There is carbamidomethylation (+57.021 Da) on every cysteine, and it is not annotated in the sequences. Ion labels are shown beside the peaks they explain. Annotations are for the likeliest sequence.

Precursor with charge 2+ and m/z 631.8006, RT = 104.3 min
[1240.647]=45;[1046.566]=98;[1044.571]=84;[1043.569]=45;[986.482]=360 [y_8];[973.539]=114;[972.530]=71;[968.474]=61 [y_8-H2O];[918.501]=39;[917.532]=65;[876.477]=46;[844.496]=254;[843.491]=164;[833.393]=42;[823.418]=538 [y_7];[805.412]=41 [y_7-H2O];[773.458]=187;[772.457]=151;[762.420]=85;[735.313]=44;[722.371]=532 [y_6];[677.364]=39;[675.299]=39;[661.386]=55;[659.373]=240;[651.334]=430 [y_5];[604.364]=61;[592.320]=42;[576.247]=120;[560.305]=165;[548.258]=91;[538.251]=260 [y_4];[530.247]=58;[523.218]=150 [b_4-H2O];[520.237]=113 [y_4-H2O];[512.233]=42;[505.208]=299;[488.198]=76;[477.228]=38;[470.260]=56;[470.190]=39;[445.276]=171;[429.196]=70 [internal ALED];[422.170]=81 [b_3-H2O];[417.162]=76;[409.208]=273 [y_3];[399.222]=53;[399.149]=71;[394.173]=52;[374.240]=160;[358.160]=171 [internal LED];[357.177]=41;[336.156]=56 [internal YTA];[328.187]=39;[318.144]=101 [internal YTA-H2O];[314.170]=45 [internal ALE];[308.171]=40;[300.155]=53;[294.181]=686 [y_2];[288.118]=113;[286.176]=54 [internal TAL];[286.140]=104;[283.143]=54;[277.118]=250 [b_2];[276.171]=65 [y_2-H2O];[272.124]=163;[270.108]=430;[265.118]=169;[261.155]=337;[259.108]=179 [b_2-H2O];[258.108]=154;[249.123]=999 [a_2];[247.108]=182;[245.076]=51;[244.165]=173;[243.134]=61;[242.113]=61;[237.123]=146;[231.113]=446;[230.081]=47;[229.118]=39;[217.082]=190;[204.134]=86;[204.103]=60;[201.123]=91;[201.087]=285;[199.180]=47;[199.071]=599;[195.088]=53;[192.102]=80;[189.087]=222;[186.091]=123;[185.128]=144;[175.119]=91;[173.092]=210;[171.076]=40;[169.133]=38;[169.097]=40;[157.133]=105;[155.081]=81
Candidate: EFYTALEDFK
Est. probability: 0.99
Modified residues: none; Formula: C60H83N11O19; Theoretical neutral mass: 1261.5867 Da; Cleavages seen: 7 of 9; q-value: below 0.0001; Stretches of unproven order: E1-F2, F9-K10
Probably co-isolated: DTAEALVDALGGK (2+, m/z 630.33): y_2 (204.134) | b_2 (217.082) | y_3 (261.155) | b_3 (288.118) | y_4 (374.240) | b_4 (417.162) | y_5 (445.276) | b_5 (488.198) | y_6 (560.305) | y_7 (659.373) | y_8 (772.457) | y_9 (843.491) | y_10 (972.530) | y_11 (1043.569)

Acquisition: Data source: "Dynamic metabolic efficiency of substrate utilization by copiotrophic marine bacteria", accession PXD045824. Organisms in this study: Alteromonas macleodii and Ruegeria pomeroyi DSS-3. Recorded for this sample: strain: DSS-3; material: cells; medium: acetate. The digesting enzyme was trypsin. The data come from Orbitrap Fusion.